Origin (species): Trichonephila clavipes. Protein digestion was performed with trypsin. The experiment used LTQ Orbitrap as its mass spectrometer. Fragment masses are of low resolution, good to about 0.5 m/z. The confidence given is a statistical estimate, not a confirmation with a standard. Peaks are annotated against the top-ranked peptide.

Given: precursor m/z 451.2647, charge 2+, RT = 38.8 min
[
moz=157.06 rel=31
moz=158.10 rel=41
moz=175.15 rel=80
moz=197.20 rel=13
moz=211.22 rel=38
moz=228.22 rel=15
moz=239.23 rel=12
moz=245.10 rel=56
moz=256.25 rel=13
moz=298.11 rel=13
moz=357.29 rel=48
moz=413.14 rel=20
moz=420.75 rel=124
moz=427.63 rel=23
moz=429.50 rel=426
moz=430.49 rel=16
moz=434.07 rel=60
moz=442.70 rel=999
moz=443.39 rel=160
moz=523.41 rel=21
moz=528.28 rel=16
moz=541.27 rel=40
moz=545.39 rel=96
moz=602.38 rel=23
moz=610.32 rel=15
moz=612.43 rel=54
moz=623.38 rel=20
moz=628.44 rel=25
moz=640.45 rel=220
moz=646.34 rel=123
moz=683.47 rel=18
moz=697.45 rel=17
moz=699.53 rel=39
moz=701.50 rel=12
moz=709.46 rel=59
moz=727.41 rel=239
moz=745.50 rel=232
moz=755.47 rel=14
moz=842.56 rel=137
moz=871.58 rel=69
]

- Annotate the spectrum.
  157.06 y1-H2O
158.10 y1-NH3
175.15 y1
228.22 a2
239.23 b2-NH3
245.10 y2-NH3
256.25 b2
357.29 b3
442.70 p-H2O++
523.41 b5-H2O
541.27 b5
545.39 y5
612.43 a6
628.44 y6-H2O
640.45 b6
646.34 y6
699.53 a7
709.46 b7-H2O
727.41 b7
745.50 y7

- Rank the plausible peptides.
  RVTPSVSR
Confidence: 0.99
Competing matches: none

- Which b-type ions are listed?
  b2, b3, b5, b6 and b7.

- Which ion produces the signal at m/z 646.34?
  It is y6 at m/z 646.34: the last 6 residues (TPSVSR), charge 1+.

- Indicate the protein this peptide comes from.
  Major ampullate spidroin 3C variant 1 (MaSp3C1, A0A8X7BMM6), residues 1925 to 1932.